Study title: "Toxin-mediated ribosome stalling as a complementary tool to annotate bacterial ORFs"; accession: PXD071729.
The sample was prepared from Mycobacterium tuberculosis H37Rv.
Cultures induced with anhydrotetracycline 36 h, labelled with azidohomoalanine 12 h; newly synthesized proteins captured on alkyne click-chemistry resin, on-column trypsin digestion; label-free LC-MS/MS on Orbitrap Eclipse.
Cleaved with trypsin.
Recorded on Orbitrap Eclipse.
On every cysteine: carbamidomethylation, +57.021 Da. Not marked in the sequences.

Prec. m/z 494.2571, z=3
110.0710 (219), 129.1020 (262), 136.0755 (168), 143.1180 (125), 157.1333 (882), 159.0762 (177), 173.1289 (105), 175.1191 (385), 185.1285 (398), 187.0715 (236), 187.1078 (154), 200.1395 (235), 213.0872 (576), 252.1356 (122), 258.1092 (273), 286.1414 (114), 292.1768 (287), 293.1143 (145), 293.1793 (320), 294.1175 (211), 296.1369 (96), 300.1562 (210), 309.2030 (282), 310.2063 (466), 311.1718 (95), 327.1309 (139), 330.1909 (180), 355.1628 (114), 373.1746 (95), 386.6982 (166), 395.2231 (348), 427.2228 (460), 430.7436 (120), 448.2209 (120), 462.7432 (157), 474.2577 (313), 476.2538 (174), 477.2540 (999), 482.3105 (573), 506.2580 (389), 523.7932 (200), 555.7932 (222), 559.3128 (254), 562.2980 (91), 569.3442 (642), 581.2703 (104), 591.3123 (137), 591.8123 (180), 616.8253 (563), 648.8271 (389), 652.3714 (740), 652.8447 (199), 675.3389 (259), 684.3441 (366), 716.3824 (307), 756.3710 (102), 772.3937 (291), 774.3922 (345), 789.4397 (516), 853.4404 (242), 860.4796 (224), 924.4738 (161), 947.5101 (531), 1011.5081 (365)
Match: LADAVSAHM[+15.9949]SPPLR
Certainty: 0.99
Not ruled out: none in contention
Modifications: oxidation on M9; Theoretical neutral mass: 1479.7504 Da; Mass error: -0.6 ppm; Matched intensity: 58%; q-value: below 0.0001; Protein match: Probable cystathionine beta-synthase Rv1077 (cbs, P9WP51); Neutral mass: 1479.749 Da
Peak assignments: {"y1": 175.1191, "y4": 482.3105, "y5": 569.3442, "y6": 716.3824, "y7": 853.4404, "y7++": 427.2228, "y8": 924.4738, "y8++": 462.7432, "y9": 1011.5081, "y9++": 506.2580, "y10++": 555.7932, "y11++": 591.3123, "y12++": 648.8271, "y13++": 684.3441, "b2": 185.1285, "b3": 300.1562, "y7-CH4SO": 789.4397, "y7-CH4SO++": 395.2231, "y8-CH4SO": 860.4796, "y8-CH4SO++": 430.7436, "y9-CH4SO": 947.5101, "y9-CH4SO++": 474.2577, "y10-CH4SO++": 523.7932, "y11-CH4SO++": 559.3128, "y12-CH4SO++": 616.8253, "y13-H2O++": 675.3389, "a2": 157.1333, "internal-ADA": 258.1092, "internal-DAV": 286.1414, "internal-SAH": 296.1369, "internal-DAVS": 373.1746, "H immonium": 110.0710, "y11++ isotope": 591.8123}